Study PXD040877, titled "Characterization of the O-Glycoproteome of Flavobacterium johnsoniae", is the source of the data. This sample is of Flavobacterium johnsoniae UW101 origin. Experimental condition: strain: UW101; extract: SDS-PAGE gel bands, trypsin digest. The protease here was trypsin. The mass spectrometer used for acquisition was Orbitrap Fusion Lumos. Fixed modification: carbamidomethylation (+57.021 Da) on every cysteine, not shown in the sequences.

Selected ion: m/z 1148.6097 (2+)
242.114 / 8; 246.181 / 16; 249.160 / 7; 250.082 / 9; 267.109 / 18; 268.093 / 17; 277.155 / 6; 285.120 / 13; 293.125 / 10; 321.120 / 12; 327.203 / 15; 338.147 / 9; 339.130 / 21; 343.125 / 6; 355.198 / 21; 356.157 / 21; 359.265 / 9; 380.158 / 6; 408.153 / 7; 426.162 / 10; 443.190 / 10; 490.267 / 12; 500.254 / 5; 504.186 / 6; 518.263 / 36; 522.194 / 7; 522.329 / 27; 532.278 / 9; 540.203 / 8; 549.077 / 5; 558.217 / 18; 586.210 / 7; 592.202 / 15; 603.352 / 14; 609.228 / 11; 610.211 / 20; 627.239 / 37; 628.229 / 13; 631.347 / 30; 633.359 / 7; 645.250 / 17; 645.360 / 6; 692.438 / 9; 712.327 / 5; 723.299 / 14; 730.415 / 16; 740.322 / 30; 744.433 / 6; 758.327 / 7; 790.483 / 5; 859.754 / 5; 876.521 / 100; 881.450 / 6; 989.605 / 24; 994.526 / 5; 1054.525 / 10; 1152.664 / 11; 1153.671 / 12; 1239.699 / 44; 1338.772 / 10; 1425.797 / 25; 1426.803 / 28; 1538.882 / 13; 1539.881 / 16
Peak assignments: 246.181 -> y2, 359.265 -> y3, 522.329 -> y4, 692.438 -> y6, 876.521 -> y8, 989.605 -> y9, 1152.664 -> y10, 1239.699 -> y11, 1338.772 -> y12, 1425.797 -> y13, 1538.882 -> y14, 285.120 -> b2, 356.157 -> b3, 443.190 -> b4, 558.217 -> b5, 645.250 -> b6, 758.327 -> b7, 267.109 -> b2-H2O, 268.093 -> b2-NH3, 338.147 -> b3-H2O, 339.130 -> b3-NH3, 426.162 -> b4-NH3, 540.203 -> b5-H2O, 627.239 -> b6-H2O, 628.229 -> b6-NH3, 740.322 -> b7-H2O, 242.114 -> internal-PSG, 249.160 -> internal-YL-CO, 277.155 -> internal-YL, 355.198 -> internal-LPSG, 518.263 -> internal-PSGIY, 631.347 -> internal-PSGIYI, 1153.671 -> y10+i, 1426.803 -> y13+i, 1539.881 -> y14+i
Putative IDs:
* [Acetyl]-QNASDSIISVSYLPSGIYIVK [strong]
Mods: acetylation on the N-terminus
Mass error: +2.2 ppm
Share of listed intensity explained: 73%
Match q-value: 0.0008
Protein's organism: Flavobacterium johnsoniae
Stretches of unproven order: Q1-N2, P14-S15, G16-I17, V20-K21